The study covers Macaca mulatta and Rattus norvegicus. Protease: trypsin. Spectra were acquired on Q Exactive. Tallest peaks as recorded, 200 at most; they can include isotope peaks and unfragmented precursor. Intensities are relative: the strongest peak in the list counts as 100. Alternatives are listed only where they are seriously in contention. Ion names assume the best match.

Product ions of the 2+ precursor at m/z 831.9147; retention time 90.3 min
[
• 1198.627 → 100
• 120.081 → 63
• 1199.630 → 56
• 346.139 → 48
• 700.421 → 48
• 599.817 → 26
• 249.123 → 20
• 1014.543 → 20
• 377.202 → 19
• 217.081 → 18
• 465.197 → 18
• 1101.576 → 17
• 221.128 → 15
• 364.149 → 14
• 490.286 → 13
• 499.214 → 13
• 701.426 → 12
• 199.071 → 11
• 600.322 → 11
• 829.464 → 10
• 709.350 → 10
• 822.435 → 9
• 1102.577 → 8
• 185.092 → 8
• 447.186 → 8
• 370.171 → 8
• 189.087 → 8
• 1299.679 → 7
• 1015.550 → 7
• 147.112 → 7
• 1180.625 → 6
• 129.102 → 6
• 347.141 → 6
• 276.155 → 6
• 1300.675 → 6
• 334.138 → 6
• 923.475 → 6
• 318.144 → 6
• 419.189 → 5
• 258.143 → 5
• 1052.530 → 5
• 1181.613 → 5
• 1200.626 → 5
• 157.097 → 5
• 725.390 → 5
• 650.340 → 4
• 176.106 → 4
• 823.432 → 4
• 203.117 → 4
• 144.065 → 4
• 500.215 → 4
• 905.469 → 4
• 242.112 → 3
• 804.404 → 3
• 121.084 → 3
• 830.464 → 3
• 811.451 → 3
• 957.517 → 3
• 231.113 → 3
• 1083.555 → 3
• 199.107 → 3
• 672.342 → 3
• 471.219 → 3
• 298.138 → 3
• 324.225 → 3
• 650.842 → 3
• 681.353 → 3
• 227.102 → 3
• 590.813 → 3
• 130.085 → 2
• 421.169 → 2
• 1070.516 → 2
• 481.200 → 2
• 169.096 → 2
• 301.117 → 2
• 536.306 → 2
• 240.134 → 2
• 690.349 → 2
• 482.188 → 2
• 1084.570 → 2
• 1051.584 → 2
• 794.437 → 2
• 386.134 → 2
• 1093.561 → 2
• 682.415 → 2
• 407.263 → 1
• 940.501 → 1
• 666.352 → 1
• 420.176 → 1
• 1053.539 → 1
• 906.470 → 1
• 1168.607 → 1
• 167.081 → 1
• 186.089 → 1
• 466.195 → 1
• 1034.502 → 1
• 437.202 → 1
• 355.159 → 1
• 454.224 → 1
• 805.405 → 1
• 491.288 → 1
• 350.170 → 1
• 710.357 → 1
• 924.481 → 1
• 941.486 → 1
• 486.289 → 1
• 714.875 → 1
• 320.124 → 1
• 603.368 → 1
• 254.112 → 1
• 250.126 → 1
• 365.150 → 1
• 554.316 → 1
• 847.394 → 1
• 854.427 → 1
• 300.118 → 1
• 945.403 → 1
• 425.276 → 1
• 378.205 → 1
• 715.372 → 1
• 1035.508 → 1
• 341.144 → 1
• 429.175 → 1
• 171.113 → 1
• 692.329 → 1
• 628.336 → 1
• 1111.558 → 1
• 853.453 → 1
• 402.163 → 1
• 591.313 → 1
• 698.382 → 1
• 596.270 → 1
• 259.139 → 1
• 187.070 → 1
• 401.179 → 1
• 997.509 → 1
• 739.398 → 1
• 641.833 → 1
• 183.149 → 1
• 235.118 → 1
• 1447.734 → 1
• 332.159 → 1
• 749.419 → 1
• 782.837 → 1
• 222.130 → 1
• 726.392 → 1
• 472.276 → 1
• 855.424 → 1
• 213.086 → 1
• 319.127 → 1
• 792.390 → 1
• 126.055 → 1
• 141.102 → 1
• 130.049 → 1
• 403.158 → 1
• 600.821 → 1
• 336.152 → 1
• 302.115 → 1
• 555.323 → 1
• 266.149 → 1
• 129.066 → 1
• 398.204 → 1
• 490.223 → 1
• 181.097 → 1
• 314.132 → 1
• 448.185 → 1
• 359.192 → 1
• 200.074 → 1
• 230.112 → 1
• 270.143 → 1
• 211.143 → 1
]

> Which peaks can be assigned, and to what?
147.112 -> y1 +K | 276.155 -> y2 +E | 377.202 -> y3 +T | 490.286 -> y4 +L | 603.368 -> y5 +I | 700.421 -> y6 +P | 829.464 -> y7 +E | 957.517 -> y8 +Q | 1014.543 -> y9 +G | 1101.576 -> y10 +S | 1198.627 -> y11 +P | 599.817 -> y11^2 | 1299.679 -> y12 +T | 650.340 -> y12^2 | 217.081 -> b2 +DT | 364.149 -> b3 +F | 465.197 -> b4 +T | 129.102 -> y1-H2O | 130.085 -> y1-NH3 | 258.143 -> y2-H2O | 359.192 -> y3-H2O | 472.276 -> y4-H2O | 682.415 -> y6-H2O | 811.451 -> y7-H2O | 940.501 -> y8-NH3 | 997.509 -> y9-NH3 | 1083.555 -> y10-H2O | 1180.625 -> y11-H2O | 590.813 -> y11-H2O^2 | 641.833 -> y12-NH3^2 | 714.875 -> y13-H2O^2 | 199.071 -> b2-H2O | 346.139 -> b3-H2O | 447.186 -> b4-H2O | 189.087 -> a2 | 336.152 -> a3 | 437.202 -> a4 | 157.097 -> internal PS-CO | 167.081 -> internal PS-H2O | 171.113 -> internal TP-CO | 181.097 -> internal TP-H2O | 183.149 -> internal PI-CO | 185.092 -> internal PS | 186.089 -> internal GQ | 199.107 -> internal TP | 211.143 -> internal PI | 221.128 -> internal TF-CO | 227.102 -> internal EP | 231.113 -> internal TF-H2O | 242.112 -> internal PSG | 249.123 -> internal TF | 324.225 -> internal PIL | 332.159 -> internal TFT-H2O | 350.170 -> internal TFT | 355.159 -> internal QEP | 370.171 -> internal PSGQ | 402.163 -> internal SGQE | 425.276 -> internal PILT | 499.214 -> internal PSGQE | 554.316 -> internal PILTE | 596.270 -> internal PSGQEP | 120.081 -> imm(F) | 121.084 -> imm(F)+i | 200.074 -> b2-H2O+i | 222.130 -> internal TF-CO+i | 250.126 -> internal TF+i | 347.141 -> b3-H2O+i | 365.150 -> b3+i | 378.205 -> y3+i | 448.185 -> b4-H2O+i | 466.195 -> b4+i | 491.288 -> y4+i | 500.215 -> internal PSGQE+i | 555.323 -> internal PILTE+i | 591.313 -> y11-H2O^2+i | 600.322 -> y11^2+i | 600.821 -> y11^2+2i | 650.842 -> y12^2+i | 701.426 -> y6+i | 715.372 -> y13-H2O^2+i | 830.464 -> y7+i | 1015.550 -> y9+i | 1102.577 -> y10+i | 1199.630 -> y11+i | 1200.626 -> y11+2i | 1300.675 -> y12+i

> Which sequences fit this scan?
DTFTPSGQEPILTEK (prob. 99%)